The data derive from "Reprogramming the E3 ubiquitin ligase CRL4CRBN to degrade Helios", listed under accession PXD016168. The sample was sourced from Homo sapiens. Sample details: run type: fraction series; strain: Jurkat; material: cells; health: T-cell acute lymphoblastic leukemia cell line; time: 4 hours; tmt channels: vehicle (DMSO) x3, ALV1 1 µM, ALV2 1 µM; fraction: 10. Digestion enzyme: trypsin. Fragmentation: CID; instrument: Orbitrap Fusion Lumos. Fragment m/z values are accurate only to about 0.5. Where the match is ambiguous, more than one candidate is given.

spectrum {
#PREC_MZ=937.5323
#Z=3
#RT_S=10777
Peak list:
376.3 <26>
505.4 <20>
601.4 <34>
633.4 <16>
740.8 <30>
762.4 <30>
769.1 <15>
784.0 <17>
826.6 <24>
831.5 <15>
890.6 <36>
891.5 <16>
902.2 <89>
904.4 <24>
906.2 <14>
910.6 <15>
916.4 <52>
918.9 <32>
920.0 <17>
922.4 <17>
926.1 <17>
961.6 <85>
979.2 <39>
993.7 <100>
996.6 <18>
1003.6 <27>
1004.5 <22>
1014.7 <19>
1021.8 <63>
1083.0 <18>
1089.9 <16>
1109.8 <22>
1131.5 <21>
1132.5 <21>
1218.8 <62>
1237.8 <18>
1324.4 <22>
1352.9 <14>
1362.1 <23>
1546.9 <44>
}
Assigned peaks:
- y1, 376.3
- y2, 505.4
- y3, 633.4
- b11 2+, 740.8
- y4, 762.4
- b12 2+, 784.0
- b5, 826.6
- b13-H2O 2+, 831.5
- y5, 890.6
- y5 isotope, 891.5
- b14 2+, 904.4
- b7, 996.6
- y6, 1003.6
- y6 isotope, 1004.5
- b17 2+, 1089.9
- b8, 1109.8
- y7, 1131.5
- b9, 1237.8
Sequence: (tmt)-VQQLQGLLQNQSLQLQEQEK(tmt)
Confidence: secure
PTMs: a TMT 6/10/11-plex tag on the N-terminus and a TMT 6/10/11-plex tag on K20
Chemical formula: C116[13C]8H210N32[15N]2O39
Monoisotopic mass: 2809.5704 Da
Precursor mass error: +1.7 ppm
Intensity explained: 33%
Backbone bonds with an ion: 13 of 19
From protein: TRAF3-interacting JNK-activating modulator (TRAF3IP3, Q9Y228)
Organism: Homo sapiens
Precursor neutral mass: 2809.575 Da
Order taken from the database: V1-Q5, G6-L7, N10-Q11